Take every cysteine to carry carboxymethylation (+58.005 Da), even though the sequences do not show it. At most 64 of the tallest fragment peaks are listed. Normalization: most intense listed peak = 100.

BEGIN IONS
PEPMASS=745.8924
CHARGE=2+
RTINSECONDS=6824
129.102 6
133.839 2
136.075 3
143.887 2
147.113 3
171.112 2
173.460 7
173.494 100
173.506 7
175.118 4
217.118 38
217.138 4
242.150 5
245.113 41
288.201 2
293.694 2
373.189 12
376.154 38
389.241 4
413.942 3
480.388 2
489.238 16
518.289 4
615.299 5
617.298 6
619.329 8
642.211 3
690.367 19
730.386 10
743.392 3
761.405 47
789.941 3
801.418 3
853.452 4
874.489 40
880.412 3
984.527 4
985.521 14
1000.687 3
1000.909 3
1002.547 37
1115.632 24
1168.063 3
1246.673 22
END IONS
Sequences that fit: {"[Acetyl]-SVM[Oxidation]LQIAATELEK": "90%"}
Modified residues: acetylation on the N-terminus and oxidation on M3; Formula: C64H111N15O23S; Monoisotopic mass: 1489.7698 Da; Precursor error: +0.3 ppm; Order taken from the database: S1-M3, T9-E10, L11-E12
What each peak is: {"y_7": 761.405, "y_8": 874.489, "b_3": 376.154, "y_9": 1002.547, "y_10": 1115.632, "y_6": 690.367, "b_4": 489.238, "y_9-NH3": 985.521, "b_6": 730.386, "y_5": 619.329, "y_1-H2O": 129.102, "b_5": 617.298, "internal LQ": 242.150, "y_3": 389.241, "y_1": 147.113, "b_7": 801.418, "y_7-H2O": 743.392}

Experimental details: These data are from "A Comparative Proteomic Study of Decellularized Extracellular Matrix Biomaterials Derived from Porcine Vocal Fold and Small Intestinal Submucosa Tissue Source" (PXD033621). Sample organism: Sus scrofa. Experimental condition: material: vocal fold; treatment: native (not decellularized). Digestion: trypsin. MS instrument: Orbitrap Fusion.